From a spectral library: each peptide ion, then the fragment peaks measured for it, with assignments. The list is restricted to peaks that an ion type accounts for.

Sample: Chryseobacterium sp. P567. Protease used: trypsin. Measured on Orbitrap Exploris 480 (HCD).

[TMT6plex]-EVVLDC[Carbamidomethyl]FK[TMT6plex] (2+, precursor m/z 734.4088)
120.081 6 imm(F)
230.170 100 cleaved tag
331.218 24 a1
359.212 40 b1
376.275 38 y1
430.286 10 a2
458.281 35 b2
523.344 9 y2
529.351 4 a3
557.348 24 b3
670.434 12 b4
683.374 29 y3
785.458 22 b5
798.400 14 y4
911.483 14 y5
917.489 2 a6
945.487 4 b6
1010.552 10 y6
1109.622 6 y7
Estimated confidence: probable, 90%

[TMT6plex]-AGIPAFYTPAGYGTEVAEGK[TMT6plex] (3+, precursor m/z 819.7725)
120.081 51 imm(F)
136.076 100 imm(Y)
141.066 3 internal-GT-H2O
141.102 12 internal-PA-CO
159.076 3 internal-GT
169.097 20 internal-PA
171.113 4 internal-GI
193.097 3 internal-GY-CO
199.108 3 internal-TP
213.087 2 internal-TE-H2O
221.092 5 internal-GY
226.118 34 internal-PAG
230.170 25 cleaved tag
231.097 5 internal-TE
237.123 5 internal-YT-CO
247.108 3 internal-YT-H2O
265.118 7 internal-YT
270.144 4 internal-TPA
301.207 6 b1
316.166 4 internal-PAF
327.167 4 internal-TPAG
358.229 17 b2
376.275 20 y1
389.182 9 internal-PAGY
433.297 77 y2
443.318 22 a3
446.203 5 internal-PAGYG
471.313 92 b3
544.329 6 y3-H2O
547.251 3 internal-PAGYGT
562.339 54 y3
568.366 3 b4
580.277 2 internal-PAFYT
611.406 7 a5
615.365 3 y4-H2O
633.376 95 y4
639.402 72 b5
695.366 3 y12-H2O^2+
704.370 8 y12^2+
732.445 46 y5
758.475 17 a6
786.470 89 b6
843.476 4 y6-H2O
861.487 21 y6
921.537 8 a7
949.533 45 b7
962.533 12 y7
1001.542 6 y8-H2O
1019.556 35 y8
1022.586 7 a8
1032.573 11 b8-H2O
1050.581 69 b8
1182.618 7 y9
1218.670 7 b10
1221.627 3 y10-H2O
1239.639 13 y10
1275.695 9 b11
1310.671 4 y11
1389.724 5 y12-H2O
1407.729 21 y12
1438.756 2 b12
Estimated confidence: secure, 99%

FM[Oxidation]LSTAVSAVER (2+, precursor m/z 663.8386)
112.086 2 imm(R-NH3)
120.081 83 imm(F)
158.092 5 y1-NH3
175.119 32 y1
201.123 3 internal-LS
229.118 3 internal-VE
231.113 21 b2-CH4SO
233.132 14 internal-M[Oxidation]L-CO
240.134 2 internal-AVS-H2O
258.145 3 internal-AVS
261.127 8 internal-M[Oxidation]L
287.135 5 y2-NH3
295.111 69 b2
304.162 5 y2
344.198 5 b3-CH4SO
348.159 2 internal-M[Oxidation]LS
386.205 5 y3-NH3
403.232 4 y3
408.196 9 b3
431.230 2 b4-CH4SO
474.264 6 y4
544.274 3 y5-NH3
561.299 25 y5
631.842 6 precursor-CH4SO^2+
660.368 22 y6
731.404 33 y7
832.452 48 y8
901.474 8 y9-H2O
919.483 89 y9
1014.559 9 y10-H2O
1032.568 100 y10
Estimated confidence: secure, 99%